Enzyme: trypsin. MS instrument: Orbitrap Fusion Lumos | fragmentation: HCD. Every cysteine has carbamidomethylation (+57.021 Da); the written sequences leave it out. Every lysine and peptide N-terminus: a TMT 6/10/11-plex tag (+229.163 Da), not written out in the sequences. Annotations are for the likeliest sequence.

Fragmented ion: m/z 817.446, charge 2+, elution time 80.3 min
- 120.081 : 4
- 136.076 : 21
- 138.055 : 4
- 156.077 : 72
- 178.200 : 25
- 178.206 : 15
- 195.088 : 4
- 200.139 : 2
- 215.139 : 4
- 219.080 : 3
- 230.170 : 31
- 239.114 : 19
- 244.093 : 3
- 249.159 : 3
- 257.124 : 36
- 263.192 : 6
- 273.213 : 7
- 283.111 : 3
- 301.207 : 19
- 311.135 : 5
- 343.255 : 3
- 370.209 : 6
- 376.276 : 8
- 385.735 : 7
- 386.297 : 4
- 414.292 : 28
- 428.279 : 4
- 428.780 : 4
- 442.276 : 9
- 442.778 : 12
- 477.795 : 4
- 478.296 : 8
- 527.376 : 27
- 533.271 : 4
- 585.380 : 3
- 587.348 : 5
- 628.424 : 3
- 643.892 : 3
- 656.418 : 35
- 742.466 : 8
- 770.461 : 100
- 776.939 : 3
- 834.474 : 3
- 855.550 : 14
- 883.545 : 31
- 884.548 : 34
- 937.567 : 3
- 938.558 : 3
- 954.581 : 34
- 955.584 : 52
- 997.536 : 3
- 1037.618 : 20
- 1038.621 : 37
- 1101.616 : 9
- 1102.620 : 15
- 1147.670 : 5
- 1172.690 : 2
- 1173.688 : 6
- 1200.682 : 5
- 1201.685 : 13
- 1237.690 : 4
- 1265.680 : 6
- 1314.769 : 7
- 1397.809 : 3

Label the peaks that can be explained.
y1 = 156.077; y2 = 257.124; y3 = 370.209; y4 = 533.271; b1 = 301.207; b2 = 414.292; b3 = 527.376; b4 = 656.418; b5 = 770.461; b6 = 883.545; b7 = 954.581; b8 = 1101.616; y2-18 = 239.114; b8-64 = 1037.618; b9-64 = 1200.682; a1 = 273.213; a2 = 386.297; a4 = 628.424; a5 = 742.466; a6 = 855.550; int LT = 215.139; int AM[Oxidation] = 219.080; int EN = 244.093; Y immonium = 136.076; intact tag = 230.170; b6 iso1 = 884.548

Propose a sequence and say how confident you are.
1. ALLENIAM[Oxidation]YLTH, probability 99%

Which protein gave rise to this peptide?
Cysteine--tRNA ligase, cytoplasmic (Cars1, Q9ER72), residues 625 to 636.

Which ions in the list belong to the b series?
b1, b2, b3, b4, b5, b6, b7 and b8.

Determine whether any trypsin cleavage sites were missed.
Missed cleavages: none.